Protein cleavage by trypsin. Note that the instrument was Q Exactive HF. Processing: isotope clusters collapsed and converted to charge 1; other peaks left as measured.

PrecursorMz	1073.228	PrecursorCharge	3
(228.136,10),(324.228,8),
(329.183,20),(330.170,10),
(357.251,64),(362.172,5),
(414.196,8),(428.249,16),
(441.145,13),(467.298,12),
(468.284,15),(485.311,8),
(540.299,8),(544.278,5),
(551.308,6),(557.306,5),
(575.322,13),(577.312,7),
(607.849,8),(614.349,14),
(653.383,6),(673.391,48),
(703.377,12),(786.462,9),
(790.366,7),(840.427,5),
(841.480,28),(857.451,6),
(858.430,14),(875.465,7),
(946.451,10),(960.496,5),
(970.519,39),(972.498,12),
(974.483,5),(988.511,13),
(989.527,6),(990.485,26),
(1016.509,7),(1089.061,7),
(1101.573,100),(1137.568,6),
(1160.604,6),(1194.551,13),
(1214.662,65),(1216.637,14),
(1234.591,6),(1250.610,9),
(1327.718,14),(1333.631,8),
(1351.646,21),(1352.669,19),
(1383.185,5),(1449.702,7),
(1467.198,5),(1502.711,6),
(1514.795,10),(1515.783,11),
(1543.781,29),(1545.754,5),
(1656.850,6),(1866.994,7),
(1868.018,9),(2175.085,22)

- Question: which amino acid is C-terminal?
  That is lysine (K).

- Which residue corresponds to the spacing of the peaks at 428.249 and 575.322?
  The residue mass of phenylalanine (F) is 147.068, which matches the gap of 147.073.

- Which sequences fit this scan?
  1. TVQVFQTADPYTPILSELIMENIEQPIK (very strong)

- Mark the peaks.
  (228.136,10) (int(VQ)),(324.228,8) (int(PIL)),
(329.183,20) (b_3),(330.170,10) (unknown),
(357.251,64) (y_3),(362.172,5) (int(PYT)),
(414.196,8) (unknown),(428.249,16) (b_4),
(441.145,13) (unknown),(467.298,12) (y_4-H2O),
(468.284,15) (y_4-NH3),(485.311,8) (y_4),
(540.299,8) (unknown),(544.278,5) (unknown),
(551.308,6) (unknown),(557.306,5) (b_5-H2O),
(575.322,13) (b_5),(577.312,7) (unknown),
(607.849,8) (unknown),(614.349,14) (y_5),
(653.383,6) (unknown),(673.391,48) (unknown),
(703.377,12) (b_6),(786.462,9) (unknown),
(790.366,7) (unknown),(840.427,5) (unknown),
(841.480,28) (y_7),(857.451,6) (b_8-H2O),
(858.430,14) (b_8-NH3),(875.465,7) (b_8),
(946.451,10) (unknown),(960.496,5) (unknown),
(970.519,39) (y_8),(972.498,12) (unknown),
(974.483,5) (unknown),(988.511,13) (unknown),
(989.527,6) (unknown),(990.485,26) (b_9),
(1016.509,7) (unknown),(1089.061,7) (unknown),
(1101.573,100) (y_9),(1137.568,6) (unknown),
(1160.604,6) (unknown),(1194.551,13) (unknown),
(1214.662,65) (y_10),(1216.637,14) (unknown),
(1234.591,6) (unknown),(1250.610,9) (b_11),
(1327.718,14) (y_11),(1333.631,8) (b_12-H2O),
(1351.646,21) (b_12),(1352.669,19) (unknown),
(1383.185,5) (unknown),(1449.702,7) (unknown),
(1467.198,5) (unknown),(1502.711,6) (unknown),
(1514.795,10) (unknown),(1515.783,11) (unknown),
(1543.781,29) (y_13),(1545.754,5) (unknown),
(1656.850,6) (b_15-H2O),(1866.994,7) (y_16),
(1868.018,9) (unknown),(2175.085,22) (unknown)

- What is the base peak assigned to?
  The identity of the m/z 1101.573 peak is y_9: the last 9 residues (MENIEQPIK), charge 1+.

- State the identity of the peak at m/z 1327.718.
  The ion at m/z 1327.718 is y_11, corresponding to the last 11 residues (LIMENIEQPIK), charge 1+.

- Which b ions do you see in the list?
  b3, b4, b5, b6, b8, b9, b11 and b12.

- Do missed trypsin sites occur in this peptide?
  No missed cleavages.